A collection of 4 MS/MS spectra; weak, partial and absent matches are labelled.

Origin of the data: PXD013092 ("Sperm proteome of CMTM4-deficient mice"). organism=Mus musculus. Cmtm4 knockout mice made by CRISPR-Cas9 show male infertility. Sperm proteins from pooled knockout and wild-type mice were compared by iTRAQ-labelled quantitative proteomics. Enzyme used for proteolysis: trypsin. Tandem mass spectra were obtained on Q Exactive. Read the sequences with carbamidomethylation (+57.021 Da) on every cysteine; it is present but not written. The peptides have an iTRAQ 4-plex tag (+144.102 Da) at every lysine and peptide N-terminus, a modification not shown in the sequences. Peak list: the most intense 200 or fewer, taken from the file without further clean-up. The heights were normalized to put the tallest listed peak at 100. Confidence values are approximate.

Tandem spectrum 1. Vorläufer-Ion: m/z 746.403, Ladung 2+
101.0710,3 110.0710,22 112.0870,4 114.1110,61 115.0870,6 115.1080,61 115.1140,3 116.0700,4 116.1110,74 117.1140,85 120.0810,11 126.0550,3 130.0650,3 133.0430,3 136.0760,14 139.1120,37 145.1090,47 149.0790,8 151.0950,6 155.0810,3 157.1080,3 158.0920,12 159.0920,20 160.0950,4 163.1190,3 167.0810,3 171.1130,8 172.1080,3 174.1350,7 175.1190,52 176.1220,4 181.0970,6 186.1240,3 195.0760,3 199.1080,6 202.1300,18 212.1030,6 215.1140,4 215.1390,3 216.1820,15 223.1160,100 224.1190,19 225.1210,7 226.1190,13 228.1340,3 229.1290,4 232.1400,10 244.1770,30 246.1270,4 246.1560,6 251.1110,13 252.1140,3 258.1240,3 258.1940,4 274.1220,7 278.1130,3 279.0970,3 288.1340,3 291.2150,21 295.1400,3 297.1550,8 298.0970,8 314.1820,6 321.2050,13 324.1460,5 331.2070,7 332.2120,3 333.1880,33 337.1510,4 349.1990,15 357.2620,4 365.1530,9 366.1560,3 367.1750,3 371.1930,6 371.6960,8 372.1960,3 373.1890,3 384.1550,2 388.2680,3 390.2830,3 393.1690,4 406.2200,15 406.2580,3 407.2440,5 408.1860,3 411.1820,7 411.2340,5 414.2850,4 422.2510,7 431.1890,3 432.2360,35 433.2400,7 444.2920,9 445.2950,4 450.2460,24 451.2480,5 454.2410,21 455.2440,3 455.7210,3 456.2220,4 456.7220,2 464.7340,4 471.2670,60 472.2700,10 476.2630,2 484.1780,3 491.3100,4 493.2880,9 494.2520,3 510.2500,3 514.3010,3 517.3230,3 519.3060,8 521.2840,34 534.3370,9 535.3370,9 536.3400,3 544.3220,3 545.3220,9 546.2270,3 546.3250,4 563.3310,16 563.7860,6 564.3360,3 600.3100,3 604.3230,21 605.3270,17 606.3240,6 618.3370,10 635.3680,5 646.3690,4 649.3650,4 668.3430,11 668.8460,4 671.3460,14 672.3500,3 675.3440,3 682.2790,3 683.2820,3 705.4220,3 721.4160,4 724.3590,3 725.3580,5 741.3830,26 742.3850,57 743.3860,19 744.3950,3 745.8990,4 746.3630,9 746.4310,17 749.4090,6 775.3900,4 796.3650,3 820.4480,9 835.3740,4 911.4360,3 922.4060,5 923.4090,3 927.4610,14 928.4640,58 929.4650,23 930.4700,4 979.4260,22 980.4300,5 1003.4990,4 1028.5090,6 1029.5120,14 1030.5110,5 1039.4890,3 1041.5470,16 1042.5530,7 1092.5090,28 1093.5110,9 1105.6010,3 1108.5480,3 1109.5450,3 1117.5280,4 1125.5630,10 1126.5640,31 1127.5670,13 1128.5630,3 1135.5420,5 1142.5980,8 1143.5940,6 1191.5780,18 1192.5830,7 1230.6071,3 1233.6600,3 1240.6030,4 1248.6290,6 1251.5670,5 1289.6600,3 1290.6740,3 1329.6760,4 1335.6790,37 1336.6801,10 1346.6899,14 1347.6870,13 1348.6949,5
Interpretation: GFTLWAAEPGAAR picked at isotope +1
How sure: secure
Assigned peaks:
| m/z | ion |
|---|---|
| 112.09 | immonium R-NH3 |
| 114.11 | tag reporter |
| 115.11 | tag reporter |
| 115.11 | tag reporter |
| 116.11 | tag reporter |
| 117.11 | tag reporter |
| 120.08 | immonium F |
| 145.11 | tag ion |
| 157.11 | y1-H2O |
| 158.09 | y1-NH3 |
| 159.09 | immonium W |
| 160.10 | immonium W isotope |
| 174.14 | a1 |
| 175.12 | y1 |
| 176.12 | y1 isotope |
| 202.13 | b1 |
| 226.12 | int. PGA |
| 229.13 | y2-NH3 |
| 246.16 | y2 |
| 297.16 | int. PGAA |
| 321.21 | a2 |
| 349.20 | b2 |
| 371.70 | y8++ |
| 372.20 | y8++ isotope |
| 422.25 | a3 |
| 432.24 | b3-H2O |
| 433.24 | b3-H2O isotope |
| 450.25 | b3 |
| 451.25 | b3 isotope |
| 454.24 | y5-NH3 |
| 455.24 | y5-NH3 isotope |
| 456.22 | y9-NH3++ |
| 456.72 | y9-NH3++ isotope |
| 464.73 | y9++ |
| 471.27 | y5 |
| 472.27 | y5 isotope |
| 535.34 | a4 |
| 536.34 | a4 isotope |
| 545.32 | b4-H2O |
| 546.33 | b4-H2O isotope |
| 563.33 | b4 |
| 564.34 | b4 isotope |
| 600.31 | y6 |
| 671.35 | y7 |
| 672.35 | y7 isotope |
| 721.42 | a5 |
| 725.36 | y8-NH3 |
| 742.39 | y8 |
| 743.39 | y8 isotope |
| 744.40 | y8 2nd isotope |
| 745.90 | precursor++ |
| 749.41 | b5 |
| 820.45 | b6 |
| 911.44 | y9-NH3 |
| 928.46 | y9 |
| 929.47 | y9 isotope |
| 930.47 | y9 2nd isotope |
| 1041.55 | y10 |
| 1042.55 | y10 isotope |
| 1125.56 | y11-NH3 |
| 1126.56 | y11-NH3 isotope |
| 1127.57 | y11-NH3 2nd isotope |
| 1128.56 | y11-NH3 3rd isotope |
| 1142.60 | y11 |
| 1143.59 | y11 isotope |
| 1289.66 | y12 |
| 1290.67 | y12 isotope |

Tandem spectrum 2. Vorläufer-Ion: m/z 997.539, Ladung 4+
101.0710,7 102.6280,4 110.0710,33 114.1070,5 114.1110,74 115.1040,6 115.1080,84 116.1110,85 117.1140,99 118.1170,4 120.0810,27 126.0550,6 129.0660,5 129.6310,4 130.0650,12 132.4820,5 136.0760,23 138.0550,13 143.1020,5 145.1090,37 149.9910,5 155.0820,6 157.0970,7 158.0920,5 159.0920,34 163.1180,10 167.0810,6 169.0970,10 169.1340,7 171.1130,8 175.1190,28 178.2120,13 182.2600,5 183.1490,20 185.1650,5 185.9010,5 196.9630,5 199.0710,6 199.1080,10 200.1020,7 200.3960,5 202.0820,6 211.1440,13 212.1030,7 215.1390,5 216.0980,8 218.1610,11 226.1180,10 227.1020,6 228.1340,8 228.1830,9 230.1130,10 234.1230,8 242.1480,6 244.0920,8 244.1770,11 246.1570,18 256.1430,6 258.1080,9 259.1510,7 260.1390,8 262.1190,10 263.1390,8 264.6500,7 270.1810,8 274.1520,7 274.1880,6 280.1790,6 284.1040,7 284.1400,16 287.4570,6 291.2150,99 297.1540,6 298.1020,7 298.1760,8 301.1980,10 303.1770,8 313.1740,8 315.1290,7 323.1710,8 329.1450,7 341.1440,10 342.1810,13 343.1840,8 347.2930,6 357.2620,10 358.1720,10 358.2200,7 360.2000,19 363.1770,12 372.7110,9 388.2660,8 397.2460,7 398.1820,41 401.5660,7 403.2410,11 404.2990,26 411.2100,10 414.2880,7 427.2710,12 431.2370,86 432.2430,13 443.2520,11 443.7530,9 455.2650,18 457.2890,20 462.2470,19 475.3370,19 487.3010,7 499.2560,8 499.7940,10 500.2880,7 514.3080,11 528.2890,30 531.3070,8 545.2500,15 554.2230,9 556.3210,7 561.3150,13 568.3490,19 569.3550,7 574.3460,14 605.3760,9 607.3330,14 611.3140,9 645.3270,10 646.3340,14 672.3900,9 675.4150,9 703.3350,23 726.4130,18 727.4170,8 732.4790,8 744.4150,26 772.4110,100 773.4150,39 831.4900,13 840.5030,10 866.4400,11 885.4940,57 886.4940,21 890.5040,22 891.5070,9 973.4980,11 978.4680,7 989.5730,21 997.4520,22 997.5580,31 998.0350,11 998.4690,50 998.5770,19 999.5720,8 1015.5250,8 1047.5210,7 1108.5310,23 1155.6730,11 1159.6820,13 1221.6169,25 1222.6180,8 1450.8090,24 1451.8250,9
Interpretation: TNAPPFILVGSNVQEAQDWNPLPGHAVVSQAEALK picked at isotope +1
How sure: favoured
Alternative assignments: TNAPPFILVGSN[Deamidated]VQEAQDWNPLPGHAVVSQAEALK, outside chance
Assigned peaks for the first candidate:
| m/z | ion |
|---|---|
| 101.07 | immonium Q |
| 110.07 | immonium H |
| 114.11 | tag reporter |
| 114.11 | tag reporter |
| 115.10 | tag reporter |
| 115.11 | tag reporter |
| 116.11 | tag reporter |
| 117.11 | tag reporter |
| 118.12 | tag reporter isotope |
| 120.08 | immonium F |
| 145.11 | tag ion |
| 155.08 | int. PG |
| 157.10 | int. VG |
| 159.09 | immonium W |
| 169.10 | int. AP |
| 171.11 | int. AV |
| 183.15 | int. PL-CO |
| 200.10 | int. AQ |
| 202.08 | int. SN |
| 211.14 | int. PL |
| 212.10 | int. NP |
| 216.10 | int. SQ |
| 218.16 | a1 |
| 228.13 | int. VQ |
| 230.11 | int. QE-CO |
| 244.09 | int. QD |
| 246.16 | b1 |
| 258.11 | int. QE |
| 270.18 | int. LVG |
| 274.19 | y1-NH3 |
| 291.22 | y1 |
| 315.13 | int. AQD |
| 329.15 | int. QEA |
| 342.18 | int. PPF |
| 358.17 | int. VGSN |
| 360.20 | b2 |
| 363.18 | int. PGHA |
| 398.18 | int. WNP |
| 403.24 | a3 |
| 404.30 | y2 |
| 431.24 | b3 |
| 432.24 | b3 isotope |
| 455.27 | int. PPFI |
| 462.25 | int. PGHAV |
| 475.34 | y3 |
| 528.29 | b4 |
| 561.32 | int. PGHAVV |
| 568.35 | int. PPFIL |
| 569.36 | int. PPFIL isotope |
| 607.33 | b5-H2O |
| 675.42 | y5 |
| 744.42 | a6 |
| 772.41 | b6 |
| 773.42 | b6 isotope |
| 885.49 | b7 |
| 886.49 | b7 isotope |
| 890.50 | y7 |
| 891.51 | y7 isotope |
| 989.57 | y8 |
| 1159.68 | y10 |
| 1450.81 | y13 |

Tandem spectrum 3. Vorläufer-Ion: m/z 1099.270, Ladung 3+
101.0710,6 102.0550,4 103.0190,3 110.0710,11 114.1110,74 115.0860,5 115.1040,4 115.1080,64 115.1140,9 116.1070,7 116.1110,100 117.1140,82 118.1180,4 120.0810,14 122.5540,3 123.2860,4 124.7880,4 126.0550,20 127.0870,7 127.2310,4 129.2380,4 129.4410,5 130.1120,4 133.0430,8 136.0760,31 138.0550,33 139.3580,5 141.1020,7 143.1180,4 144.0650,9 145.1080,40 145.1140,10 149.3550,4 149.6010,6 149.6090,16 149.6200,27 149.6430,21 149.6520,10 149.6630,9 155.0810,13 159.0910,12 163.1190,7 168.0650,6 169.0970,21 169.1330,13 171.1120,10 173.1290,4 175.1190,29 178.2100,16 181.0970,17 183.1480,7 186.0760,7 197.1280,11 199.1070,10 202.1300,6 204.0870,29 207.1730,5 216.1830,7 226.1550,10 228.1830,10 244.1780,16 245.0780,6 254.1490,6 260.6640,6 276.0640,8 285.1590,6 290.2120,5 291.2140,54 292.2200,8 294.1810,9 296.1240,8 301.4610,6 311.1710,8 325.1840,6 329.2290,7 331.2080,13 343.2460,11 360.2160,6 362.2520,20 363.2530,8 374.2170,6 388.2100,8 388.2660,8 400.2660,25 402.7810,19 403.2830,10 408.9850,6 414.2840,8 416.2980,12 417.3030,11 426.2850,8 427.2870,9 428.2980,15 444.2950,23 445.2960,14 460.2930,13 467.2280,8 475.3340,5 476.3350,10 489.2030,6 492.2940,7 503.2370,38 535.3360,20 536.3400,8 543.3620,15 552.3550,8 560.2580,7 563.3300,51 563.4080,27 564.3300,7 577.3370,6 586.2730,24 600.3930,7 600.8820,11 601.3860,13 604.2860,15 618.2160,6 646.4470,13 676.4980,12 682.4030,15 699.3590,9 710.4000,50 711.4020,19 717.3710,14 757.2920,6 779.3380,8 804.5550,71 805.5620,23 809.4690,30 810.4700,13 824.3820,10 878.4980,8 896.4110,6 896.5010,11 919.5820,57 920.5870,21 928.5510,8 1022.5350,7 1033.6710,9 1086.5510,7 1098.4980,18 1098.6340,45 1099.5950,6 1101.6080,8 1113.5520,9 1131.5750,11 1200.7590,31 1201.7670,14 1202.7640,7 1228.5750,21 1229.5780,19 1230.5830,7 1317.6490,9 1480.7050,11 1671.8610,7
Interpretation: VVGYFVSGCDPTIMGIGPVPAIN[Deamidated]GALKK picked at isotope +2
How sure: probable
Assigned peaks:
| m/z | ion |
|---|---|
| 114.11 | tag reporter |
| 115.10 | tag reporter |
| 115.11 | tag reporter |
| 115.11 | tag reporter |
| 116.11 | tag reporter |
| 116.11 | tag reporter |
| 117.11 | tag reporter |
| 118.12 | tag reporter isotope |
| 120.08 | immonium F |
| 133.04 | immonium C(cam) |
| 136.08 | immonium Y |
| 145.11 | tag ion |
| 216.18 | a1 |
| 244.18 | b1 |
| 254.15 | int. GPV |
| 291.21 | y1 |
| 292.22 | y1 isotope |
| 294.18 | int. PVP |
| 343.25 | b2 |
| 400.27 | b3 |
| 402.78 | y5++ |
| 403.28 | y5++ isotope |
| 460.29 | y6++ |
| 467.23 | int. VGYF |
| 535.34 | a4 |
| 536.34 | a4 isotope |
| 552.36 | y8++ |
| 563.33 | b4 |
| 563.41 | y2 |
| 564.33 | b4 isotope |
| 600.88 | y9++ |
| 601.39 | y9++ isotope |
| 676.50 | y3 |
| 682.40 | a5 |
| 710.40 | b5 |
| 711.40 | b5 isotope |
| 804.56 | y5 |
| 805.56 | y5 isotope |
| 809.47 | b6 |
| 810.47 | b6 isotope |
| 878.50 | b7-H2O |
| 896.50 | b7 |
| 919.58 | y6 |
| 920.59 | y6 isotope |
| 1113.55 | b9 |
| 1200.76 | y9 |
| 1201.77 | y9 isotope |
| 1202.76 | y9 2nd isotope |
| 1228.58 | b10 |
| 1229.58 | b10 isotope |
| 1230.58 | b10 2nd isotope |

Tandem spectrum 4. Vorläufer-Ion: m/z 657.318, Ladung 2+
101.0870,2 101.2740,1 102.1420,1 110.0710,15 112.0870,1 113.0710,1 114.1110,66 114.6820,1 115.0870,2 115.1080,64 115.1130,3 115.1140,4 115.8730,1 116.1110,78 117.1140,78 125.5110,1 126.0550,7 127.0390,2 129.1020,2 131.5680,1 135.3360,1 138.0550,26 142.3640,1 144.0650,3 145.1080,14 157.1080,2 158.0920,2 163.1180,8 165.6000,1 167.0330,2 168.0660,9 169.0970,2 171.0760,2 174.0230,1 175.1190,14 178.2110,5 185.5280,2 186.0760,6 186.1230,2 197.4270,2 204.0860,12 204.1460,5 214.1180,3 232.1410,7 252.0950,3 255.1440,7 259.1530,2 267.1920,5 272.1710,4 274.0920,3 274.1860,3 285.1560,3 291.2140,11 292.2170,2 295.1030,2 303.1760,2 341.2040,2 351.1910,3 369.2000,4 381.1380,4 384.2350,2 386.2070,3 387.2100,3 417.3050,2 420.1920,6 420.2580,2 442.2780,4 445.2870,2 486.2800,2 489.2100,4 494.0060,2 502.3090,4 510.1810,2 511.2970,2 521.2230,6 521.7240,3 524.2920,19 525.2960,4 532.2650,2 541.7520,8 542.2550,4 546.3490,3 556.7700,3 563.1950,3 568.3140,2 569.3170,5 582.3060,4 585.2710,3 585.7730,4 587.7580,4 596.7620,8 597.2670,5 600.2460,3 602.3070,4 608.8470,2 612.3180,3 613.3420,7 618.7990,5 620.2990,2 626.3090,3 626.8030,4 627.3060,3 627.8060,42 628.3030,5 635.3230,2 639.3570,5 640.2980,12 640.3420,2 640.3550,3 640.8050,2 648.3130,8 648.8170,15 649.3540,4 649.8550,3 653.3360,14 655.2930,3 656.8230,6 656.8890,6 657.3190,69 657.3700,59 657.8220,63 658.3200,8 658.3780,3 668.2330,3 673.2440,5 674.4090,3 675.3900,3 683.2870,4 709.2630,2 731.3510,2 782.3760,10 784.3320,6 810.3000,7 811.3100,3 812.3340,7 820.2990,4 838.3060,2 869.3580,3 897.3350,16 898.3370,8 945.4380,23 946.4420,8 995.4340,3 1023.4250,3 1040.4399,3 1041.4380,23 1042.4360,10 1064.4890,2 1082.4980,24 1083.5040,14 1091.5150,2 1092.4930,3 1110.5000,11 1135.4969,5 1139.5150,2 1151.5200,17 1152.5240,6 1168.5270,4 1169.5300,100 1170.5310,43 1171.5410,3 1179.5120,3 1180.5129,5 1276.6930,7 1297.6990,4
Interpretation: SHYEEGPGK, carrying a sodium ion in place of a proton (+21.982 Da) at an undetermined site
How sure: probable
Assigned peaks:
| m/z | ion |
|---|---|
| 110.07 | immonium H |
| 114.11 | tag reporter |
| 115.11 | tag reporter |
| 115.11 | tag reporter |
| 115.11 | tag reporter |
| 116.11 | tag reporter |
| 117.11 | tag reporter |
| 145.11 | tag ion |
| 204.15 | a1 |
| 232.14 | b1 |
| 274.19 | y1-NH3 |
| 291.21 | y1 |
| 292.22 | y1 isotope |
| 341.20 | a2 |
| 351.19 | b2-H2O |
| 369.20 | b2 |
| 445.29 | y3 |
| 502.31 | y4 |
| 532.27 | b3 |
| 541.75 | y8++ |
| 542.26 | y8++ isotope |
| 635.32 | y5-H2O |
| 648.31 | precursor-H2O++ |
| 653.34 | y5 |
| 657.32 | precursor++ |
| 657.82 | precursor++ isotope |
| 658.32 | precursor++ 2nd isotope |
| 782.38 | y6 |
| 784.33 | a5 |
| 812.33 | b5 |
| 869.36 | b6 |
| 945.44 | y7 |
| 946.44 | y7 isotope |
| 995.43 | a8 |
| 1023.43 | b8 |
| 1064.49 | y8-H2O |
| 1082.50 | y8 |
| 1083.50 | y8 isotope |